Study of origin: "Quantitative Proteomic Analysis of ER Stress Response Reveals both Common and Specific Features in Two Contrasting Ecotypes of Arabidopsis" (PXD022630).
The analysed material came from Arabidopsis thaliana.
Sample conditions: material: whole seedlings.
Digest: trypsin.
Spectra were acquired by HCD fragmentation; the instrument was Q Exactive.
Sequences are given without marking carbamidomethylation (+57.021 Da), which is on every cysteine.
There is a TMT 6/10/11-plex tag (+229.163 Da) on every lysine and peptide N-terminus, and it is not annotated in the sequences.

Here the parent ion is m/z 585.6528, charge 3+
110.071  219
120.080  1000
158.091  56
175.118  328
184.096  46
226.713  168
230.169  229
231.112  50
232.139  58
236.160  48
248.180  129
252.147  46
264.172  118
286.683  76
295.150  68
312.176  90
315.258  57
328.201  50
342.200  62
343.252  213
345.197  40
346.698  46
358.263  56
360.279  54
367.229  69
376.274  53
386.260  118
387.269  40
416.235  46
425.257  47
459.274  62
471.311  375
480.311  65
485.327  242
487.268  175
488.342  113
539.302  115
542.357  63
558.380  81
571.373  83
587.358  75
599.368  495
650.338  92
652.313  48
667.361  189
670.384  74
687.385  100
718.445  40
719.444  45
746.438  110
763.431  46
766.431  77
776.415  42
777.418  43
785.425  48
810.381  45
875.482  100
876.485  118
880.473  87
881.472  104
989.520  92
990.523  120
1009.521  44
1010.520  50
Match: LQQFENVQNLHR
Posterior probability: 99%
Formula: C74[13C]4H124N23[15N]O22 | Precursor error: -3.5 ppm | Share of listed intensity explained: 58% | Bonds covered: 11 of 11 | Precursor neutral mass: 1753.937 Da | Residues the ladder does not order: none
Ion assignments: immonium F (120.080), b3 (599.368), b2 (471.311), y1 (175.118), cleaved tag (230.169), immonium H (110.071), b1 (343.252), y5 (667.361), y4 (539.302), b4 (746.438), b5 (875.482), y5-NH3 (650.338), b6 (989.520), y2 (312.176), y7 (880.473), a3 (571.373), y6 (766.431), y2-NH3 (295.150), a1 (315.258), y1-NH3 (158.091), y8 isotope (1010.520), y3 (425.257), y8 (1009.521), a4 (718.445)